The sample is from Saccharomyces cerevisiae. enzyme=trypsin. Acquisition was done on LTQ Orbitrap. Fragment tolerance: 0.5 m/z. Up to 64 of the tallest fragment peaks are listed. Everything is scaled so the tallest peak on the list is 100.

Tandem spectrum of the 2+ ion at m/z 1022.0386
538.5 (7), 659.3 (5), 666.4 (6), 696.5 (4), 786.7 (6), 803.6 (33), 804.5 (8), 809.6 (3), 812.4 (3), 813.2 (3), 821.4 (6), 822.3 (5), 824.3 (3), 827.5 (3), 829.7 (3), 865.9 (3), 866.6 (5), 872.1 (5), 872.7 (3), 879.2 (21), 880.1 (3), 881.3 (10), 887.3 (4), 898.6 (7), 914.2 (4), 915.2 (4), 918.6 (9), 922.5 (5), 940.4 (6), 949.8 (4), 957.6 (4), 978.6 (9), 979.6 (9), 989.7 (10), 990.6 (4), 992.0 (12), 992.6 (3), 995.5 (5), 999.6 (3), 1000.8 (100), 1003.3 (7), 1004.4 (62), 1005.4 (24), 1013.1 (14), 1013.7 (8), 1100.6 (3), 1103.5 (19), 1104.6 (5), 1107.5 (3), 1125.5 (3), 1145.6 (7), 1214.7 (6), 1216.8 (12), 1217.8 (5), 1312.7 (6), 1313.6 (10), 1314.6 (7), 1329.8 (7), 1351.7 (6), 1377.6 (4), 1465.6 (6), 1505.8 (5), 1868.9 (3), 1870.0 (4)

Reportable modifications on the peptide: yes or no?
None to report.

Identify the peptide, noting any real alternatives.
EAAAELELLNADHQHILR, very strong, 99%

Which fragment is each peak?
538.5: y4, 666.4: y5, 803.6: y6, 918.6: y7, 989.7: y8, 1103.5: y9, 1216.8: y10, 1329.8: y11, 957.6: y17^2, 827.5: b8, 1125.5: b11, 1377.6: b13, 1505.8: b14, 1312.7: y11-17, 696.5: b7-18, 809.6: b8-18, 1013.1: precursor-18^2, 804.5: y6+i, 990.6: y8+i, 1104.6: y9+i, 1217.8: y10+i

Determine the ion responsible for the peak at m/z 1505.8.
m/z 1505.8, ion b14, the first 14 residues (EAAAELELLNADHQ), charge 1+.

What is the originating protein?
DNA-directed RNA polymerase III subunit RPC4 (RPC53, P25441), residues 275 to 292.

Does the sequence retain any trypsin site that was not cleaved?
There are none.